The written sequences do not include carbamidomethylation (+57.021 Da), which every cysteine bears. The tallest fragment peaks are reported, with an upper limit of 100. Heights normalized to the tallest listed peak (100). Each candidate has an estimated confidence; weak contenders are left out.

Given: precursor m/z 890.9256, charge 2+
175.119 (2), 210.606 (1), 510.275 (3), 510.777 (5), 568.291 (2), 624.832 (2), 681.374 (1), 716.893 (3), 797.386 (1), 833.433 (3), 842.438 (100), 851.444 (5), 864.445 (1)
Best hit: [Gln->pyro-Glu]-QAS[Phospho]ALIDRPAPFFER
Estimated confidence: uncertain, 60%
Runners-up: nothing close
Ion assignments: {"175.119": "y1", "510.275": "y8++"}

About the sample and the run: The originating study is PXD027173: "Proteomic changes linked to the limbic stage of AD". Organism(s): Homo sapiens. For digestion, trypsin was used. Fragment spectra were generated by HCD and measured on Q Exactive HF.